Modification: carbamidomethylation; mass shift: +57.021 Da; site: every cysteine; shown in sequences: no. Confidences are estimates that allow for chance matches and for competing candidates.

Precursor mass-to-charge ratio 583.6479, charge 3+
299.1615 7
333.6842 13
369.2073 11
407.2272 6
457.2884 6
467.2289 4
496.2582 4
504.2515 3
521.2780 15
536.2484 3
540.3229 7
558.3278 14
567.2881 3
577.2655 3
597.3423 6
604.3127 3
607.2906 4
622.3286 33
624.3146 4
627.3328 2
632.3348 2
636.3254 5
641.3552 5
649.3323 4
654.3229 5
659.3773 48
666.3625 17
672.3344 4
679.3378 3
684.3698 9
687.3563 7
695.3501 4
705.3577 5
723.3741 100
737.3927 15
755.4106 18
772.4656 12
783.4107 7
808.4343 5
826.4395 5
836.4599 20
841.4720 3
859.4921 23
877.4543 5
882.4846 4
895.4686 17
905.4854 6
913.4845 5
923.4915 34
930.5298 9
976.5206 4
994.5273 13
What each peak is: 723.3741 [y6]; 659.3773 [y6-CH4SO]; 923.4915 [y8]; 622.3286 [y5]; 859.4921 [y8-CH4SO]; 836.4599 [y7]; 755.4106 [b8]; 666.3625 [b7-H2O]; 895.4686 [b10-H2O]; 737.3927 [b8-H2O]; 521.2780 [y4]; 558.3278 [y5-CH4SO]; 994.5273 [y9]; 772.4656 [y7-CH4SO]; 930.5298 [y9-CH4SO]; 684.3698 [b7]; 540.3229 [b5]; 905.4854 [y8-H2O]; 407.2272 [y3]; 597.3423 [b6]; 826.4395 [b9]; 705.3577 [y6-H2O]; 808.4343 [b9-H2O]; 913.4845 [b10]; 976.5206 [y9-H2O]; 504.2515 [y4-NH3]; 604.3127 [y5-H2O]
Ranked matches:
1. IQLGQGSAASITTNM(+15.99)LK (0.99)
Formula: C73H129N21O26S | Theoretical neutral mass: 1747.9138 Da | Explained intensity: 79% | Backbone bonds with an ion: 10 of 16 | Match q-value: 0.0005

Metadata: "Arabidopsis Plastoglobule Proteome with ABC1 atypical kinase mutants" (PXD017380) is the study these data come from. The material is from Arabidopsis thaliana. Experimental condition: strain: Col-0; time: 2.5 weeks growth; medium: soil, 16 hour photoperiod. Digestion protease: trypsin. Instrument for these spectra: Q Exactive.